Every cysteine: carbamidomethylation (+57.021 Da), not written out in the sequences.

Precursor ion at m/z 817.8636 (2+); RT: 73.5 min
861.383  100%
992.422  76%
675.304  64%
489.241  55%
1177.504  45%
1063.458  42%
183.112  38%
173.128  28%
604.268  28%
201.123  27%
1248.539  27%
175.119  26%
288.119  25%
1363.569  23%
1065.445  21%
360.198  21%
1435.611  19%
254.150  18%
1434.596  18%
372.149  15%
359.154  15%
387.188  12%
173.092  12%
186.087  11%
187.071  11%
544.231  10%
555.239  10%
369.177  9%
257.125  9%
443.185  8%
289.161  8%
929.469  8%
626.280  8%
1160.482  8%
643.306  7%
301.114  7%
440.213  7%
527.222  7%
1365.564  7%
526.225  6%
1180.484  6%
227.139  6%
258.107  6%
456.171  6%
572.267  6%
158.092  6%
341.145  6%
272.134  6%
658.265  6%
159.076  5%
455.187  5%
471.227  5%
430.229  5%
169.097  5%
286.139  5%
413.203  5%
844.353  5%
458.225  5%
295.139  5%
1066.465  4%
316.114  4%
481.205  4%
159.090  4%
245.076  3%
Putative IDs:
- VTADANAMWADEANR, probability 99%
Modifications: none
Molecular formula: C67H103N21O25S
Monoisotopic mass: 1633.7155 Da
Error: -1.7 ppm
Explained intensity: 87%
Backbone bonds with an ion: 13 of 14
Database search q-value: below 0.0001
Protein: Taurine ABC transporter, periplasmic taurine-binding protein (tauA, Q5LVM6)
Annotated peaks: y1 175.119, y2 289.161, y3 360.198, y4 489.241, y5 604.268, y6 675.304, y7 861.383, y8 992.422, y9 1063.458, y10 1177.504, y11 1248.539, y12 1363.569, y13 1434.596, b2 201.123, b4 387.188, b5 458.225, b6 572.267, b7 643.306, y1-NH3 158.092, y2-NH3 272.134, y4-H2O 471.227, y7-NH3 844.353, y10-NH3 1160.482, b2-H2O 183.112, b3-H2O 254.150, b4-H2O 369.177, b5-H2O 440.213, b6-NH3 555.239, b7-NH3 626.280, a2 173.128, a5 430.229, internal AD-CO 159.076, internal TA 173.092, internal AN 186.087, internal AD 187.071, internal DE 245.076, internal ANA 257.125, internal ADA 258.107, internal TAD 288.119, internal DAN 301.114, internal ADE 316.114, internal TADA 359.154, internal ADAN 372.149, Imm-W 159.090, y13 isotope 1435.611

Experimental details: The study's record names Alteromonas macleodii and Ruegeria pomeroyi DSS-3. Conditions of this sample: strain: DSS-3; material: cells; medium: acetate. Digested with trypsin. These spectra were measured on Orbitrap Fusion.